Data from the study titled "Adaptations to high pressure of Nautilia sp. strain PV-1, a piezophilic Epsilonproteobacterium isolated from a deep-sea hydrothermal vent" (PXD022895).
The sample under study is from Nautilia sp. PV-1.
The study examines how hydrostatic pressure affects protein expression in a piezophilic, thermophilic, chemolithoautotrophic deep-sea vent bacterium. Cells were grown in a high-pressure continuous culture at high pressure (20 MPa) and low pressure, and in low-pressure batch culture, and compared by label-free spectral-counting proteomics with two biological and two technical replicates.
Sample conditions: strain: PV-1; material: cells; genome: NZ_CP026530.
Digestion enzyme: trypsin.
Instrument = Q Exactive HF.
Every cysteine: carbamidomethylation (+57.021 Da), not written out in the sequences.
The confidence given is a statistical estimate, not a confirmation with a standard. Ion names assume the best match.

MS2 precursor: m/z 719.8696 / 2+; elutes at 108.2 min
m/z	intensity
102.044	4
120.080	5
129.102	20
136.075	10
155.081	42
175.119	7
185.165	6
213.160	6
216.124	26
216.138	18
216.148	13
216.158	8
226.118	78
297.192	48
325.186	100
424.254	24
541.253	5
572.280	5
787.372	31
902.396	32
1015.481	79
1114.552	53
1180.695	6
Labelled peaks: 120.080 imm F, 136.075 imm Y, 155.081 b2, 175.119 y1, 185.165 internal VI-CO, 213.160 internal VI, 226.118 b3, 297.192 a4, 325.186 b4, 424.254 b5, 572.280 y4, 787.372 y6, 902.396 y7, 1015.481 y8, 1114.552 y9
Call: [Delta:H(2)C(2)]-AGAVVIDNTSYFR
Confidence: high, 85%
Modified residues: an acetaldehyde adduct on the N-terminus
Precursor error: -0.4 ppm
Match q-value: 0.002
Observed mass: 1437.725 Da
Residues whose order the peaks leave open: A1-G2, N8-T9, S10-F12